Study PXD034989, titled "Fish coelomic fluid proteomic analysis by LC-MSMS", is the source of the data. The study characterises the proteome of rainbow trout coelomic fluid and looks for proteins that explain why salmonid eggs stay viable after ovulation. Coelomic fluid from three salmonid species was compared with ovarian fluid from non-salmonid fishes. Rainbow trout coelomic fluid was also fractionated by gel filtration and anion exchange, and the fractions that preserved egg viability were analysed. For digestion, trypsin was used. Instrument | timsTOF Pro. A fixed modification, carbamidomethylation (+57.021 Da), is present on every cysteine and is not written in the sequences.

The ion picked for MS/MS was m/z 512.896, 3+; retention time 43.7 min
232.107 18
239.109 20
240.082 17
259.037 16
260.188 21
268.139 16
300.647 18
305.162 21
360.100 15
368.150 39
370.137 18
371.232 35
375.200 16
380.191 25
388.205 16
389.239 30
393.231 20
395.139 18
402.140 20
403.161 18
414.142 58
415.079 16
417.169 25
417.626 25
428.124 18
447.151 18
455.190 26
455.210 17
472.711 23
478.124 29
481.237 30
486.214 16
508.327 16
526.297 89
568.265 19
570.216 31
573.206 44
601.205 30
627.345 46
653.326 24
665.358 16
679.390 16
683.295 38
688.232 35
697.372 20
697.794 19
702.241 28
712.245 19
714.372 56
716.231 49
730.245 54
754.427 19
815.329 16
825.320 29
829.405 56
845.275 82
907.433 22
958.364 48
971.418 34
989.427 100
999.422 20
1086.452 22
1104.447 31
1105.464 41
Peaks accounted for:
389.239  y3 +EIK
526.297  y4 +H
627.345  y5 +T
714.372  y6 +S
829.405  y7 +D
989.427  y8 +C
1104.447  y9 +D
371.232  y3-H2O
971.418  y8-H2O
486.214  y8-H2O^2
1086.452  y9-H2O
380.191  int(HEI)
455.190  int(STHE)
478.124  int(DCDS)
481.237  int(THEI)
Peptide call: VWFDCDSTHEIK, 99%
Mods: only the fixed ones
Calculated monoisotopic mass: 1535.6715 Da
Explained intensity: 33%
Backbone bonds with an ion: 7 of 11
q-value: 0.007
From protein: Complement factor H-like (LOC115170075, A0A674CVR4)
Position in protein: 122-133